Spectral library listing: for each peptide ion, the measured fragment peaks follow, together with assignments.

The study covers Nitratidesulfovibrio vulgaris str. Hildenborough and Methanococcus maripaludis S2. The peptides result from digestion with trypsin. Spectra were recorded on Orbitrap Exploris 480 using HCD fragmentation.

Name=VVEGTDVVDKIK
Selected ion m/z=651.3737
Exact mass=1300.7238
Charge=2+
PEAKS
171.150=100[a2] 1103.598=98[y10] 199.145=56[b2] 974.555=52[y9] 543.297=30[y10-H2O²⁺]
552.303=28[y10²⁺] 601.838=27[y11²⁺] 1085.589=24[y10-H2O] 816.485=16[y7] 957.496=14
602.396=13 917.535=13[y8] 701.461=12[y6] 388.294=12[y3] 503.320=10[y4]
147.114=9[y1] 1202.666=9[y11] 487.781=9[y9²⁺] 828.449=7 328.188=6[b3]
601.285=6[b6] 642.366=6[precursor-H2O²⁺] 229.119=6[internal VE] 129.103=5[y1-H2O] 956.553=5[y9-H2O]
939.480=5 484.204=5 502.217=5 201.123=4[internal VE-CO] 260.198=4[y2]
592.835=4[y11-H2O²⁺] 1155.630=4[b11] 385.137=3 122.626=3 534.291=3
583.273=3[b6-H2O] 844.404=3 130.087=3[y1-NH3] 472.242=3 403.148=3[internal EGTD]
$$$$
Posterior probability: 0.99

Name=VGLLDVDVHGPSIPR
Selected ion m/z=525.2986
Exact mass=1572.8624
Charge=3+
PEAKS
595.395=100 143.118=96 880.482=89 666.349=76 626.365=72[y6]
809.493=53 596.312=45[y11²⁺] 358.162=43 763.423=42[y7] 652.855=41[y12²⁺]
779.433=33 187.145=31 171.114=31 215.140=30 737.905=28[y14²⁺]
569.344=24[y5] 382.215=22[y7²⁺] 129.103=21[a2] 243.136=19 977.520=19[y9]
270.182=17[b3] 694.466=16 538.799=16[y10²⁺] 431.749=15[y8²⁺] 110.072=15[immonium H]
272.165=15 199.181=14 516.793=14 120.081=14 147.113=13
717.374=13 157.098=13[b2] 862.489=13[y8] 537.306=13 489.263=11[y9²⁺]
175.120=11[y1] 298.203=10 102.055=10 330.129=9[internal DVD] 646.338=9
$$$$
Posterior probability: 0.99

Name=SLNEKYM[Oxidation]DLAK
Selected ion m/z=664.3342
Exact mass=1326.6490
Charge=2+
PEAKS
632.333=100[precursor-CH4SO²⁺] 173.129=65[a2] 404.230=64 447.171=50 218.150=46[y2]
564.275=42[y9²⁺] 147.113=40[y1] 129.103=34[y1-H2O] 756.359=34[y6] 518.208=31
159.092=27 201.124=27[b2] 1127.547=25[y9] 884.459=24[y7] 261.090=21
532.275=20[y9-CH4SO²⁺] 997.431=19[b8] 1063.539=18[y9-CH4SO] 692.363=17[y6-CH4SO] 331.234=17[y3]
1013.495=15[y8] 130.086=14[y1-NH3] 367.198=13 315.167=11[b3] 1110.524=11[b9]
555.764=10[b9²⁺] 244.093=10[internal NE] 949.499=10[y8-CH4SO] 655.828=10[precursor-NH3²⁺] 1043.528=10
533.272=10 820.462=10[y7-CH4SO] 444.210=9[b4] 620.815=9[y10²⁺] 623.822=8
593.298=8[y5] 200.140=8[y2-H2O] 735.371=8[b6] 446.260=8[y4] 797.314=8
$$$$
Posterior probability: 0.99